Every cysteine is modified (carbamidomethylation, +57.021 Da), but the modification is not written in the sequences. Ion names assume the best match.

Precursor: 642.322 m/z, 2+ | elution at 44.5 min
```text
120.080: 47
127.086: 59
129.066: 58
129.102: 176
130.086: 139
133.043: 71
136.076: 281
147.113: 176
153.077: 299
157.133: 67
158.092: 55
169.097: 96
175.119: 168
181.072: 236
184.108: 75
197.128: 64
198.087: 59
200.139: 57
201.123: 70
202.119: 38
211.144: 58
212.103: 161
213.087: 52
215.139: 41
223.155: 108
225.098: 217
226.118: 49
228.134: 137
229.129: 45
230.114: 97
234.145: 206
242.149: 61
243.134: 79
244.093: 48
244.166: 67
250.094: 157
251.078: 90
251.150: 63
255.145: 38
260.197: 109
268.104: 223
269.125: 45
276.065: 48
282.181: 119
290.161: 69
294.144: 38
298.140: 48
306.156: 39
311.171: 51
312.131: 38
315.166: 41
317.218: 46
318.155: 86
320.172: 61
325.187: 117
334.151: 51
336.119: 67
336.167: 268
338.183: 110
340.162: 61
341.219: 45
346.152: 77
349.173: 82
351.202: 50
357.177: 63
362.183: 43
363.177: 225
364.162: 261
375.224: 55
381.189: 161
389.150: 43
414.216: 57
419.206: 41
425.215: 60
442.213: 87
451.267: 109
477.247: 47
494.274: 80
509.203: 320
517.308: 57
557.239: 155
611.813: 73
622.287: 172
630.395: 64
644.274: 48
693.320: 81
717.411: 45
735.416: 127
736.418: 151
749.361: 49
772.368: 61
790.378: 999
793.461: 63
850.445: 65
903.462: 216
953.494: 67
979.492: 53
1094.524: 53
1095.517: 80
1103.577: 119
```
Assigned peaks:
ion	m/z
y7	790.378
y4	509.203
a1	153.077
b1	181.072
b3-H2O	363.177
b2	268.104
y8	903.462
y2	234.145
y1-H2O	129.102
y1	147.113
y5	622.287
b3	381.189
b2-H2O	250.094
internal-PALCD	557.239
y1-NH3	130.086
internal-LPA	282.181
y10	1103.577
internal-PALC	442.213
y3	349.173
y6	693.320
b4	494.274
imm C(cam)	133.043
y7-H2O	772.368
internal-PALCDS	644.274
internal-LCD	389.150
Top hit: [+43.0058]-HSLLPALCDSK
Reliability: 0.99
Chemical formula: C54H90N16O18S | Theoretical neutral mass: 1282.6340 Da | Matched intensity: 44% | Bonds covered: 10 of 10 | Protein's organism: Homo sapiens | Measured neutral mass: 1282.629 Da

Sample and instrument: The sample was obtained from Homo sapiens. The fragmentation method was HCD.